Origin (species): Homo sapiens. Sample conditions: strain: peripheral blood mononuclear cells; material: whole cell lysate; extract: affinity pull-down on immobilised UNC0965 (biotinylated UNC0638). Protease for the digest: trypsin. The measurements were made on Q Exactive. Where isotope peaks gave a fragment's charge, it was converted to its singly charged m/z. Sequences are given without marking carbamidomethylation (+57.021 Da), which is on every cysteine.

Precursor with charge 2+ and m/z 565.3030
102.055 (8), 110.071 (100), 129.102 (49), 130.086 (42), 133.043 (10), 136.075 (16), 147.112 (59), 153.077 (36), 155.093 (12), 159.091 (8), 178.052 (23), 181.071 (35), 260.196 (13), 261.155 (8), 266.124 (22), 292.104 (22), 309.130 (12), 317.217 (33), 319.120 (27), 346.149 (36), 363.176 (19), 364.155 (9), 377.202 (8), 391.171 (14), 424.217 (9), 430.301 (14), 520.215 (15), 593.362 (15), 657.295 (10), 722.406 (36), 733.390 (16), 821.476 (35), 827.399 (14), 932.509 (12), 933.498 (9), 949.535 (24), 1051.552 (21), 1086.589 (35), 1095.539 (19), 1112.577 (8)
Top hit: [Carbamyl]-HQVEYLGLK
Estimated confidence: good, 90%
Calculated mass: 1128.5928 Da
Matched intensity: 65%
Precursor neutral mass: 1128.591 Da
Matched peaks:
102.055 → immonium E
110.071 → immonium H
129.102 → y1-H2O
130.086 → y1-NH3
136.075 → immonium Y
147.112 → y1
153.077 → a1
181.071 → b1
260.196 → y2
292.104 → b2-NH3
309.130 → b2
317.217 → y3
391.171 → b3-NH3
430.301 → y4
520.215 → b4-NH3
593.362 → y5
722.406 → y6
821.476 → y7
932.509 → y8-NH3
949.535 → y8